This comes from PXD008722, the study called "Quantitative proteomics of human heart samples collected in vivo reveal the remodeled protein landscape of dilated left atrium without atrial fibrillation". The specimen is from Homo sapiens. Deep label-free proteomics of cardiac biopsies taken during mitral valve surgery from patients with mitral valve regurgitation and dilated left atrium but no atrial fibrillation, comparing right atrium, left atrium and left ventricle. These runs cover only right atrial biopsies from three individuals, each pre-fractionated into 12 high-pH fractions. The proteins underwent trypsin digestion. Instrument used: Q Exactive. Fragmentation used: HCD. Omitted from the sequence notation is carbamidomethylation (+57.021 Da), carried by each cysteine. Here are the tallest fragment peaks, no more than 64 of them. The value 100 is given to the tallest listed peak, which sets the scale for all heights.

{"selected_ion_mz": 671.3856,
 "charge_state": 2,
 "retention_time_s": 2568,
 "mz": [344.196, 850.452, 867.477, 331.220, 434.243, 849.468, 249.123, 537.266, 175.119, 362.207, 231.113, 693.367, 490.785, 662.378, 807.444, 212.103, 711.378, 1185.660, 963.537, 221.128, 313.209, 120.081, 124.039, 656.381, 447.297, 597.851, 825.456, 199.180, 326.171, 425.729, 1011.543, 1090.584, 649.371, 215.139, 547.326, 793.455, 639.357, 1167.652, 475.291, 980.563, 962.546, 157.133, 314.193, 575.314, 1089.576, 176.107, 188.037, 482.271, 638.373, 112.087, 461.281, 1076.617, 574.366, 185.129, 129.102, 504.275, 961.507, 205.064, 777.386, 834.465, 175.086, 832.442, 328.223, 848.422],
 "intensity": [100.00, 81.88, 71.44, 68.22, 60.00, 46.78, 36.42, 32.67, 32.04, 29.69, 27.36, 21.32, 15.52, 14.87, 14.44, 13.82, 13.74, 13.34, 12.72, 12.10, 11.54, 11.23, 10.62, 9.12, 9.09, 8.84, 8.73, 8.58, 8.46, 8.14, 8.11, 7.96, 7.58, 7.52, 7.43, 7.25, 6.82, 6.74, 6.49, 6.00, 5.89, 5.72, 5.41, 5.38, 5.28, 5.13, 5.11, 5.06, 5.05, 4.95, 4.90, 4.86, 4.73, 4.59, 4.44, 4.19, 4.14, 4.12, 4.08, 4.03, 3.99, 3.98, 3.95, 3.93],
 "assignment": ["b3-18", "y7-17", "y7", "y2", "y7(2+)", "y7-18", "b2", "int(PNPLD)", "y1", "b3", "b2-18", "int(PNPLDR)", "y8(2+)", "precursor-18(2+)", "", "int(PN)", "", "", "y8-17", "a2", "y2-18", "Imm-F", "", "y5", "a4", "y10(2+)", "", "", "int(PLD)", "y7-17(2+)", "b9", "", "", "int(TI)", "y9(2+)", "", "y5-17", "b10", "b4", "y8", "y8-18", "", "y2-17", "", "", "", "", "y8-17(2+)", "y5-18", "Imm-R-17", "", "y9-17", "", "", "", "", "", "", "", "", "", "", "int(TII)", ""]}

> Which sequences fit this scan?
FTIIPNPLDRR
Match probability: 99%
Could also be: none found